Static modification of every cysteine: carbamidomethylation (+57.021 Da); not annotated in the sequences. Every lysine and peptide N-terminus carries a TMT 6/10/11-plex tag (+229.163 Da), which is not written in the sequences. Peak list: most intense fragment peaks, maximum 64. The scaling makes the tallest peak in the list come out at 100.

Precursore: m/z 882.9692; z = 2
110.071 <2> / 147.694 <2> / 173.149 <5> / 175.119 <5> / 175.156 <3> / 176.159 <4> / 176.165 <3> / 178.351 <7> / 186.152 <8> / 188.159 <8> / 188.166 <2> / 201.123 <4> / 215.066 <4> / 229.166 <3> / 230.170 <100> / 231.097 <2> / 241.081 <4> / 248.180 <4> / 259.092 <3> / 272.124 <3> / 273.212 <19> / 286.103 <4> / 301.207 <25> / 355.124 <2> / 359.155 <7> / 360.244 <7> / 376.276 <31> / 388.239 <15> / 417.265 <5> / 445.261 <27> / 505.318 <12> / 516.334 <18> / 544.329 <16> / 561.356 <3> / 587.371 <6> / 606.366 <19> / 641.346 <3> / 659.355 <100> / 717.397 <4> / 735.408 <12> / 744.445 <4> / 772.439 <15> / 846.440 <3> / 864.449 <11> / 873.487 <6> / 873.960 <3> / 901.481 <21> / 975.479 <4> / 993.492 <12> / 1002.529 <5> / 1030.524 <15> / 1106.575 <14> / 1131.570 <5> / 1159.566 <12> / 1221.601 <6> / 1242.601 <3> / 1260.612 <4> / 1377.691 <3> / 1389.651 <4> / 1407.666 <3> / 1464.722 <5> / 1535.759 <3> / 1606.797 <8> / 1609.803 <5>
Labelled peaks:
230.170: whole tag
659.355: b5
376.276: y1
445.261: b3
301.207: b1
901.481: b7
273.212: a1
606.366: y3
516.334: a4
544.329: b4
388.239: b2
1030.524: b8
772.439: b6
1106.575: y7
505.318: y2
1159.566: b9
735.408: y4
993.492: y6
864.449: y5
359.155: internal SGVD
360.244: a2
873.487: a7
1221.601: y8
1131.570: a9
1464.722: y11
417.265: a3
1002.529: a8
1389.651: b11
717.397: y4-H2O
241.081: internal EE-H2O
975.479: y6-H2O
1260.612: b10
744.445: a6
259.092: internal EE
873.960: parent-H2O^2
1242.601: b10-H2O
846.440: y5-H2O
272.124: internal GVD
1377.691: y10
641.346: b5-H2O
231.097: internal ET
What it could be:
* ASGVDIEEETEK 0.99
Molecular formula: C69[13C]8H127N15[15N]2O29
Calculated mass: 1763.9195 Da
Mass error: +2.5 ppm
Matched intensity: 86%
Backbone bonds with an ion: 11 of 11

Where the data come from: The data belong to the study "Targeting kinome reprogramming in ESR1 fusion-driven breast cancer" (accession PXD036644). The study's record names Homo sapiens and Mus musculus. Experimental condition: material: patient-derived xenograft tumor; clinical group: ER-positive breast cancer; fraction: 04. Cleavage enzyme: trypsin. Acquisition details: instrument LTQ Orbitrap, fragmentation HCD.